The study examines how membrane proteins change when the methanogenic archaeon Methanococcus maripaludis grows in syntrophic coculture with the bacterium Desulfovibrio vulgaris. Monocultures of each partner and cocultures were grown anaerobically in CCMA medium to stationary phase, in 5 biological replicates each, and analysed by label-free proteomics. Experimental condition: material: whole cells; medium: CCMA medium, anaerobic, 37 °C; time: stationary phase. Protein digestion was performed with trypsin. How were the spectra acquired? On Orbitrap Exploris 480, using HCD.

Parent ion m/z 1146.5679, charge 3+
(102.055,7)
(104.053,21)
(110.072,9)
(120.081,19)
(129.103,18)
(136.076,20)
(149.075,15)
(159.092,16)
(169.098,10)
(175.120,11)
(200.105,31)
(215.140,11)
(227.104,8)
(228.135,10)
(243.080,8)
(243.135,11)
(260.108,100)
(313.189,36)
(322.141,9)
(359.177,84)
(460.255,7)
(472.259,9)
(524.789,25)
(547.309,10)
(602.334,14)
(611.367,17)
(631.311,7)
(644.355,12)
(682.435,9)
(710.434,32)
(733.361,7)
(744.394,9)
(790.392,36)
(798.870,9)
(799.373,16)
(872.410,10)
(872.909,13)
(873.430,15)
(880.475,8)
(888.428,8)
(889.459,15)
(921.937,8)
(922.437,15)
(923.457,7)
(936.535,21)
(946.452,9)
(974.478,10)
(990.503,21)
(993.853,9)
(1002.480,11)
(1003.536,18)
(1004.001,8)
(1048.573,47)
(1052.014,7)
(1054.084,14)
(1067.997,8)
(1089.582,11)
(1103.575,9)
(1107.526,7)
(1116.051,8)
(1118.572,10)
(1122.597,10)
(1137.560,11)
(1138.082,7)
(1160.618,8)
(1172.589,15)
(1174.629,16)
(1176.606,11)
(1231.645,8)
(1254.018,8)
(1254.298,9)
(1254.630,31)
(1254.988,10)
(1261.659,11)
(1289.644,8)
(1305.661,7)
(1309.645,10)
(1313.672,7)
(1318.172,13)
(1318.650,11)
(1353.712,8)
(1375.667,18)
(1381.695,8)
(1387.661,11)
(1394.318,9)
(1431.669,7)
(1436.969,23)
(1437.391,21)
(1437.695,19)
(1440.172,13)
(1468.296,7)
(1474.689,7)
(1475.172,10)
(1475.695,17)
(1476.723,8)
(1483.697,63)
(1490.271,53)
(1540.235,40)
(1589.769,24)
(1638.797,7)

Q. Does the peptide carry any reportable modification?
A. Negative.

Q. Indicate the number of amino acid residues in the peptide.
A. A total of 31 residues.

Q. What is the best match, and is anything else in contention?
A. MQVISEDQYLQVIDHYGEDALTVGMGAEAVR (strong)

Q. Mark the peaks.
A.
m/z 175.120: y1
m/z 602.334: y6
m/z 733.361: y7
m/z 790.392: y8
m/z 889.459: y9
m/z 990.503: y10
m/z 1103.575: y11
m/z 1174.629: y12
m/z 1289.644: y13
m/z 1475.695: y15
m/z 1638.797: y16
m/z 888.428: y17^2
m/z 1002.480: y19^2
m/z 1052.014: y20^2
m/z 1116.051: y21^2
m/z 1172.589: y22^2
m/z 1375.667: y25^2
m/z 1440.172: y26^2
m/z 1483.697: y27^2
m/z 1540.235: y28^2
m/z 1589.769: y29^2
m/z 260.108: b2
m/z 359.177: b3
m/z 472.259: b4
m/z 1107.526: y21-17^2
m/z 1309.645: y24-17^2
m/z 1431.669: y26-17^2
m/z 1474.689: y27-18^2
m/z 1475.172: y27-17^2
m/z 243.080: b2-17
m/z 215.140: internal-LT
m/z 228.135: internal-QV
m/z 102.055: Imm-E
m/z 104.053: Imm-M
m/z 110.072: Imm-H
m/z 136.076: Imm-Y

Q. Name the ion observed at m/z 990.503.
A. You are looking at y10 at m/z 990.503, which corresponds to the last 10 residues (TVGMGAEAVR), charge 1+.